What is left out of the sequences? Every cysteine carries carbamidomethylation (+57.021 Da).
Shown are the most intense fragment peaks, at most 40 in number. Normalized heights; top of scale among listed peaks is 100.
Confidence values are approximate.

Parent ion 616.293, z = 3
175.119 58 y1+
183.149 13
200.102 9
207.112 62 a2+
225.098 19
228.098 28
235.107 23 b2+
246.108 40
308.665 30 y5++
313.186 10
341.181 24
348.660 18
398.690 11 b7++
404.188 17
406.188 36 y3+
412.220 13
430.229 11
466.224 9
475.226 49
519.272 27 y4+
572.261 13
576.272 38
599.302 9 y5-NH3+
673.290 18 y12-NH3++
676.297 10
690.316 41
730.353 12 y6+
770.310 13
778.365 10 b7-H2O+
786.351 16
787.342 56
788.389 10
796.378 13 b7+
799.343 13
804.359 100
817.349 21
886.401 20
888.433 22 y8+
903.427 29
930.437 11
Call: SFLHSHSYTGNPLACR, probability 0.99
PTMs: only the fixed ones; Elemental formula: C80H119N25O24S; Monoisotopic mass: 1845.8581 Da; Share of listed intensity explained: 34%; Backbone bonds with an ion: 8 of 15; Precursor neutral mass: 1845.857 Da

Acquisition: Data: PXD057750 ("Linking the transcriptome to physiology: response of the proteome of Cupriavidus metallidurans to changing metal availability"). The biological material was derived from Cupriavidus metallidurans CH34. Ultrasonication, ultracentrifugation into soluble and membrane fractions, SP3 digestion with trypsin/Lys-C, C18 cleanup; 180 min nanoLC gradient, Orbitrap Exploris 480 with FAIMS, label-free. Sample conditions: medium: Tris-buffered mineral salt medium with sodium gluconate. Enzyme: trypsin. The peptide ions were fragmented by HCD; the mass spectrometer was Orbitrap Exploris 480.